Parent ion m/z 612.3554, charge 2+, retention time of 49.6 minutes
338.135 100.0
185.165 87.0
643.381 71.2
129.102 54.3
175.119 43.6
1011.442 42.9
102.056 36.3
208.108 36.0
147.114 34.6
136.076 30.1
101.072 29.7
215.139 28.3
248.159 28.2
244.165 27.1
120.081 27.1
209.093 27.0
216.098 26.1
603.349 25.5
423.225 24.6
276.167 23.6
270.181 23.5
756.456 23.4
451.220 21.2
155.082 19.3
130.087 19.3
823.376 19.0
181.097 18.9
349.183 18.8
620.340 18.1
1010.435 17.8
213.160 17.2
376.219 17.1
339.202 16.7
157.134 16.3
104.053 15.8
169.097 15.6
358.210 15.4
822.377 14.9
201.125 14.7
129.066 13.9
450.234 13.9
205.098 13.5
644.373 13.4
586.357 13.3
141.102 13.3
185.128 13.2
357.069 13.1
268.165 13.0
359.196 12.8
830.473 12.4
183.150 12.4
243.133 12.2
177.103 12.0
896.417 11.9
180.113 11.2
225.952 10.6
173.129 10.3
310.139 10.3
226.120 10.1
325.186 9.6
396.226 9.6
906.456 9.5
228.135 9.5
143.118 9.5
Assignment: QPELIGPLQTK, probability 99%
Error: +3.4 ppm
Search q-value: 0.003
Annotation: 147.114 y1 +K, 248.159 y2 +T, 376.219 y3 +Q, 586.357 y5 +PL, 643.381 y6 +G, 756.456 y7 +I, 226.120 b2 +QP, 129.102 y1-18, 130.087 y1-17, 358.210 y3-18, 359.196 y3-17, 208.108 b2-18, 209.093 b2-17, 338.135 b3-17, 450.234 b4-18, 451.220 b4-17, 620.340 b6-18, 830.473 b8-18, 101.072 a1, 603.349 parent-18^2+, 268.165 int IGP, 339.202 int PLQ, 396.226 int GPLQ, 102.056 immonium E

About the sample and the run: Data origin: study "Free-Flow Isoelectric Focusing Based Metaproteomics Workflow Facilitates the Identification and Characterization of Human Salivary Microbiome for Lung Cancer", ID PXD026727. Saliva pellets cleaned by differential centrifugation and 5 µm filtration, FFIEF fractionated into 8 pooled fractions, SDS/urea lysis, FASP trypsin digestion; EASY-nLC 1000 with Q Exactive Plus, 120 min gradient, positive mode, top-20 DDA. The digesting enzyme was trypsin. Precursors were fragmented using HCD; instrument: Q Exactive Plus.